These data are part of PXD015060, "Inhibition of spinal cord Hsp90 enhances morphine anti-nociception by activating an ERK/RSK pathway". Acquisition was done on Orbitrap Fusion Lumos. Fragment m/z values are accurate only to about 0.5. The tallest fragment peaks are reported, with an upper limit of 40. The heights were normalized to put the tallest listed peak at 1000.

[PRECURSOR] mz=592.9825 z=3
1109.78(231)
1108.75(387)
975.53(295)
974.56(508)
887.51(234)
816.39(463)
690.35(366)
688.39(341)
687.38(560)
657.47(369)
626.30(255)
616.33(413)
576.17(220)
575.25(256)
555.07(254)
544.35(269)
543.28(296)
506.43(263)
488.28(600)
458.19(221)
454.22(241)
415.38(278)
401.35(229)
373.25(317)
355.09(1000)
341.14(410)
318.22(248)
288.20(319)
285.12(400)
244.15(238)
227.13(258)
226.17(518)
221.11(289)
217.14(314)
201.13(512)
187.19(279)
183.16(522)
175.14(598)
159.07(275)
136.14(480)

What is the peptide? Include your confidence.
LGM(+15.99)PQFLSAEAQSLLR
Assignment confidence: very high
Alternative assignments: n/a

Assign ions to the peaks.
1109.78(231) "none"
1108.75(387) "none"
975.53(295) "y9 13C"
974.56(508) "y9"
887.51(234) "y8"
816.39(463) "y7"
690.35(366) "b6"
688.39(341) "none"
687.38(560) "y6"
657.47(369) "none"
626.30(255) "none"
616.33(413) "y5"
576.17(220) "none"
575.25(256) "none"
555.07(254) "none"
544.35(269) "none"
543.28(296) "b5"
506.43(263) "none"
488.28(600) "y4"
458.19(221) "none"
454.22(241) "none"
415.38(278) "none"
401.35(229) "y3"
373.25(317) "none"
355.09(1000) "none"
341.14(410) "none"
318.22(248) "b3"
288.20(319) "y2"
285.12(400) "none"
244.15(238) "none"
227.13(258) "none"
226.17(518) "none"
221.11(289) "none"
217.14(314) "none"
201.13(512) "y3++"
187.19(279) "none"
183.16(522) "none"
175.14(598) "y1"
159.07(275) "none"
136.14(480) "none"

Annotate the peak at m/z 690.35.
The m/z 690.35 peak is b6, meaning the first 6 residues (LGMPQF), charge 1+.

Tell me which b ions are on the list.
b3, b5 and b6.